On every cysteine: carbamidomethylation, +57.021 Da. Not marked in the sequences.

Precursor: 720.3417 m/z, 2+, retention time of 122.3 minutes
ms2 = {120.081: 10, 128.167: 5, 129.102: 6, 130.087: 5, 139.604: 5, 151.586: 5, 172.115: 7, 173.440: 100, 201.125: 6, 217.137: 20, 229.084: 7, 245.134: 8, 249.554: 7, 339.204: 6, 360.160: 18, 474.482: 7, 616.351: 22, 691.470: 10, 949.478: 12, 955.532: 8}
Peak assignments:
616.351,y5
949.478,y8 +GFE
245.134,b2 +ML
360.160,b3 +D
129.102,y1-H2O
130.087,y1-NH3
217.137,a2
339.204,internal PQI
120.081,F immonium
Proposed peptide: MLDMGFEPQIMK (0.90)
Modified residues: none | Molecular formula: C63H102N14O18S3 | Calculated mass: 1438.6659 Da | Precursor mass error: +2.1 ppm | Explained intensity: 39% | Cleavages seen: 4 of 11 | From protein: RNA helicase (Ddx43, D3Z6P9) | Protein positions: 399-410 | Protein's organism: Mus musculus | Residues whose order the peaks leave open: M1-L2, G5-E7, P8-K12

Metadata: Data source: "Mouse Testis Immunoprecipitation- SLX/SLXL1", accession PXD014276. The biological source of the sample is Mus musculus. The sample: material: testis lysate; treatment: SLX/SLXL1 antibody immunoprecipitation. The protein sample was treated with trypsin for digestion. Peptide fragmentation: HCD.